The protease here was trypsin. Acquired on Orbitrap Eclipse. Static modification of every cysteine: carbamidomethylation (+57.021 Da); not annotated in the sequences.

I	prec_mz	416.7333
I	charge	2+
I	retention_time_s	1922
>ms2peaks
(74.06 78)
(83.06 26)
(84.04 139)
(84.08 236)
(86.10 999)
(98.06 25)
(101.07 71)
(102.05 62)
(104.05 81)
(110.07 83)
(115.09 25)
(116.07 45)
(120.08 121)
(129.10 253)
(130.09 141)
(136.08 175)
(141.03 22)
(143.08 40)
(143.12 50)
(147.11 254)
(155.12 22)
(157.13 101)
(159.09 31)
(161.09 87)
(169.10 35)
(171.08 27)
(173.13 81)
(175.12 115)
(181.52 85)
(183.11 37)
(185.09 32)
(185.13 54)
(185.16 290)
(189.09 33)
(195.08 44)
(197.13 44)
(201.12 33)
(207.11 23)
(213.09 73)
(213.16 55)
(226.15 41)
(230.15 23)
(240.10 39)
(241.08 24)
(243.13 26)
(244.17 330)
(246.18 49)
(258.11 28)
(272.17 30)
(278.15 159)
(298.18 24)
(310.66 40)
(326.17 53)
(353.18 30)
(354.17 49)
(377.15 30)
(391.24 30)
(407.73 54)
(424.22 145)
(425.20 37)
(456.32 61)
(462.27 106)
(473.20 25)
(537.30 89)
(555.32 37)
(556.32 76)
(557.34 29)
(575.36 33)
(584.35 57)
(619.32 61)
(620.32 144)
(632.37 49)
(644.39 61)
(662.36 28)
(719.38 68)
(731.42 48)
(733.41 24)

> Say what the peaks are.
147.11: y1 +K, 278.15: y2 +M, 391.24: y3 +I, 462.27: y4 +A, 575.36: y5 +I, 258.11: b2 +QE, 555.32: b5 +IAI, 129.10: y1-H2O, 130.09: y1-NH3, 240.10: b2-H2O, 241.08: b2-NH3, 353.18: b3-H2O, 354.17: b3-NH3, 424.22: b4-H2O, 425.20: b4-NH3, 537.30: b5-H2O, 101.07: a1, 407.73: precursor-H2O++, 84.04: immonium E-H2O, 84.08: immonium K-NH3, 86.10: immonium L/I, 102.05: immonium E, 104.05: immonium M

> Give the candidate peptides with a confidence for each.
* QEIAIMK, probability 0.99

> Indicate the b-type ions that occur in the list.
b2 and b5.

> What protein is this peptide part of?
Calcium-dependent protein kinase 1 (CDPK2A, S8F5F3), residues 320 to 326 (other genes whose proteins hold it: 1).

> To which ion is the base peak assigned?
For m/z 86.10, the assignment is immonium L/I: the immonium ion of leucine or isoleucine.